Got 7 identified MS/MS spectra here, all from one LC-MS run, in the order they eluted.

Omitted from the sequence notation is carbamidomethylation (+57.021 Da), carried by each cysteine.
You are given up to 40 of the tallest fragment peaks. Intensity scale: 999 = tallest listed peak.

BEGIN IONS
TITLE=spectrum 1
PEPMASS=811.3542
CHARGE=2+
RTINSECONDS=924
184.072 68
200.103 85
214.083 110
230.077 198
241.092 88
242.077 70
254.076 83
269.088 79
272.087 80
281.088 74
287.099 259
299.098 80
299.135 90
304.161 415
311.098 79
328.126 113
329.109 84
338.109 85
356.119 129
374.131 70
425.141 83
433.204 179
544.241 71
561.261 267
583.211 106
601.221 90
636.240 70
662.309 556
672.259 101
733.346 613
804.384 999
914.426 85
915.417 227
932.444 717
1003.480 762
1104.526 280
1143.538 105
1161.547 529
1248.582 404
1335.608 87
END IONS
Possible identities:
1. DGGGSSGTAQAATQEER (confident)
Mods: none | Monoisotopic mass: 1620.6976 Da | Organism: Leishmania mexicana | Order not shown by the fragments: D1-G3, E16-R17
Peak identities: [(304.16, "y2"), (433.20, "y3"), (561.26, "y4"), (662.31, "y5"), (733.35, "y6"), (804.38, "y7"), (932.44, "y8"), (1003.48, "y9"), (1104.53, "y10"), (1161.55, "y11"), (1248.58, "y12"), (1335.61, "y13"), (230.08, "b3"), (287.10, "b4"), (374.13, "b5"), (544.24, "y4-NH3"), (914.43, "y8-H2O"), (915.42, "y8-NH3"), (1143.54, "y11-H2O"), (269.09, "b4-H2O"), (356.12, "b5-H2O"), (601.22, "b8-H2O"), (672.26, "b9-H2O"), (200.10, "int(AQ)")]

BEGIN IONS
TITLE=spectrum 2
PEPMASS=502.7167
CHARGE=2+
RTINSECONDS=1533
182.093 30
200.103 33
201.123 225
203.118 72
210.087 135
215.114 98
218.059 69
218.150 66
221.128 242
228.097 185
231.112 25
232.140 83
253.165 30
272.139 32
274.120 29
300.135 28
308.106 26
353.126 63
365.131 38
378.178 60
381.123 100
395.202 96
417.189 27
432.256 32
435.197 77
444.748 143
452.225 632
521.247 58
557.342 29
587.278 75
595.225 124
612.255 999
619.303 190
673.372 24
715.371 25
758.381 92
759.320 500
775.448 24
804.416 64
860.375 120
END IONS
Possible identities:
1. GSTFCGYGR (confident)
Mods: only the fixed ones | Monoisotopic mass: 1003.4182 Da | Organism: Leishmania mexicana | Order not shown by the fragments: G1-S2, G8-R9
Peak identities: [(232.14, "y2"), (395.20, "y3"), (452.23, "y4"), (612.26, "y5"), (759.32, "y6"), (860.38, "y7"), (215.11, "y2-NH3"), (378.18, "y3-NH3"), (435.20, "y4-NH3"), (595.23, "y5-NH3"), (228.10, "b3-H2O"), (218.06, "int(CG)"), (308.11, "int(FC)"), (381.12, "int(CGY)")]

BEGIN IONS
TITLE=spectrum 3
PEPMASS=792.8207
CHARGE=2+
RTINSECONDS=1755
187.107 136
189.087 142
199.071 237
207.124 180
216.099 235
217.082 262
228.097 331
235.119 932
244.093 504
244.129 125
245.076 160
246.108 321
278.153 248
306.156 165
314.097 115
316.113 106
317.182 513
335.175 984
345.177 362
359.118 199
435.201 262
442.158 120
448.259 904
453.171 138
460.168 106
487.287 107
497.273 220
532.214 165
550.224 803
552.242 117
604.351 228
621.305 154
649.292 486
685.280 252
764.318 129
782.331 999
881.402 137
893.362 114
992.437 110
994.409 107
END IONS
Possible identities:
1. DGADTDEVPHAEDVD (fairly confident)
Mods: none | Monoisotopic mass: 1583.6223 Da | Organism: Leishmania mexicana | Order not shown by the fragments: D1-A3, D6-E7, H10-D15
Peak identities: [(685.28, "y6"), (782.33, "y7"), (881.40, "y8"), (244.09, "b3"), (359.12, "b4"), (460.17, "b5"), (764.32, "y7-H2O"), (992.44, "y9-H2O"), (442.16, "b5-H2O"), (216.10, "a3"), (306.16, "int(PHA)"), (316.11, "int(AED)"), (435.20, "int(PHAE)"), (453.17, "int(HAED)"), (550.22, "int(PHAED)"), (649.29, "int(PHAEDV)")]

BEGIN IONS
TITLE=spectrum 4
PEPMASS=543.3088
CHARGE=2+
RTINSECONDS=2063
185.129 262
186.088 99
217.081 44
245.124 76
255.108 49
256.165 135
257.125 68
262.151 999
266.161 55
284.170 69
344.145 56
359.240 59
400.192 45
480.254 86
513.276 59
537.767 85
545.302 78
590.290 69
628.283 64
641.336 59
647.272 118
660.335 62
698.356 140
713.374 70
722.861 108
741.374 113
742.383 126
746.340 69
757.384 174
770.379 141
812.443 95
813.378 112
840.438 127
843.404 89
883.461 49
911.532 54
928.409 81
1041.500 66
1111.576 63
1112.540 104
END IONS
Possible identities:
1. GQALVGYLHK (fairly confident)
Mods: none | Monoisotopic mass: 1084.6029 Da | Organism: Leishmania mexicana | Order not shown by the fragments: G1-Q2, L4-L8, H9-K10
Peak identities: [(284.17, "y2"), (186.09, "b2"), (257.13, "b3"), (266.16, "y2-H2O")]

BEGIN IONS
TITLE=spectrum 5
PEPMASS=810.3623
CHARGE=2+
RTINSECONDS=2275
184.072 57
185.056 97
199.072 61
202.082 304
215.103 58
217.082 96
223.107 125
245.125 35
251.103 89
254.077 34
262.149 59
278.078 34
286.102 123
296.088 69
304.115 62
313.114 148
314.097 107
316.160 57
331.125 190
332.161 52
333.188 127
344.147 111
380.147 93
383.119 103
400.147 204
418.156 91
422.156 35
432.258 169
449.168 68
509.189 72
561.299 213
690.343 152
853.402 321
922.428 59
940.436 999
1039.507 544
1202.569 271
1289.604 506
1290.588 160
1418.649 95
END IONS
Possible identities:
1. NSESYVSYEEVASR (confident)
Mods: none | Monoisotopic mass: 1618.7111 Da | Organism: Leishmania mexicana | Order not shown by the fragments: N1-S2, S13-R14
Peak identities: [(262.15, "y2"), (333.19, "y3"), (432.26, "y4"), (561.30, "y5"), (690.34, "y6"), (853.40, "y7"), (940.44, "y8"), (1039.51, "y9"), (1202.57, "y10"), (1289.60, "y11"), (1418.65, "y12"), (202.08, "b2"), (331.13, "b3"), (418.16, "b4"), (245.13, "y2-NH3"), (316.16, "y3-NH3"), (922.43, "y8-H2O"), (184.07, "b2-H2O"), (185.06, "b2-NH3"), (313.11, "b3-H2O"), (314.10, "b3-NH3"), (400.15, "b4-H2O"), (199.07, "int(SE-H2O)"), (217.08, "int(SE)"), (223.11, "int(SY-CO)"), (251.10, "int(SY)"), (286.10, "int(SES-H2O)"), (304.12, "int(SES)"), (380.15, "int(ESY)"), (422.16, "int(YEE)"), (509.19, "int(SYEE)")]

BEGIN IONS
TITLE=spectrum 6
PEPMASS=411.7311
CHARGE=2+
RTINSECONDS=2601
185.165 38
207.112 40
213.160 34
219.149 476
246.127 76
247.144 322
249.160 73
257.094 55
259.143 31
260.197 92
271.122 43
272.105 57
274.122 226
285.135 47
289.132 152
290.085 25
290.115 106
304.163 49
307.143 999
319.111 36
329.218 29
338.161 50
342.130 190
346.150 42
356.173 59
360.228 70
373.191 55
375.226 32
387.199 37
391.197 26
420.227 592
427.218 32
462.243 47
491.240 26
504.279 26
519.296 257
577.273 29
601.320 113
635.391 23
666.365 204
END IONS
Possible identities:
1. GVFVLCK (fairly confident)
Mods: only the fixed ones | Monoisotopic mass: 821.4469 Da | Organism: Leishmania mexicana | Order not shown by the fragments: G1-V2, C6-K7
Peak identities: [(307.14, "y2"), (420.23, "y3"), (519.30, "y4"), (666.37, "y5"), (304.16, "b3"), (289.13, "y2-H2O"), (290.12, "y2-NH3"), (185.17, "int(VL-CO)"), (213.16, "int(VL)"), (219.15, "int(VF-CO)"), (246.13, "int(LC-CO)"), (247.14, "int(VF)"), (274.12, "int(LC)"), (360.23, "int(FVL)"), (373.19, "int(VLC)")]

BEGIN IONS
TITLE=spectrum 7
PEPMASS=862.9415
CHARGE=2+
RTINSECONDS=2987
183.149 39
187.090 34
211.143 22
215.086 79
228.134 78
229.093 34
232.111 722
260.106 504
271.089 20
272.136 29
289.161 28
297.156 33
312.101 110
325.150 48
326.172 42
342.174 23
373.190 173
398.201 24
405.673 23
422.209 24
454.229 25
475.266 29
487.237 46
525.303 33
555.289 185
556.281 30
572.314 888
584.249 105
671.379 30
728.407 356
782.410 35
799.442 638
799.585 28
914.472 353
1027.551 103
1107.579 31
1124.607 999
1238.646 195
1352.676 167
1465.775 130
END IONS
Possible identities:
1. CVLNNPIDAGVPSVNR (confident)
Mods: only the fixed ones | Monoisotopic mass: 1723.8676 Da | Organism: Leishmania mexicana | Order not shown by the fragments: C1-V2, S13-V14, N15-R16
Peak identities: [(289.16, "y2"), (475.27, "y4"), (572.31, "y5"), (671.38, "y6"), (728.41, "y7"), (799.44, "y8"), (914.47, "y9"), (1027.55, "y10"), (1124.61, "y11"), (1238.65, "y12"), (1465.78, "y14"), (260.11, "b2"), (373.19, "b3"), (487.24, "b4"), (272.14, "y2-NH3"), (555.29, "y5-NH3"), (782.41, "y8-NH3"), (1107.58, "y11-NH3"), (584.25, "b5-NH3"), (232.11, "a2"), (183.15, "int(PI-CO)"), (211.14, "int(PI)"), (228.13, "int(LN)"), (229.09, "int(NN)"), (326.17, "int(PID)"), (342.17, "int(LNN)"), (398.20, "int(PSVN)"), (454.23, "int(PIDAG)")]

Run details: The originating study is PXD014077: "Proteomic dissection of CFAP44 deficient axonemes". Sample from Leishmania mexicana MHOM/GT/2001/U1103. The protease used was trypsin. Setup: Q Exactive, HCD.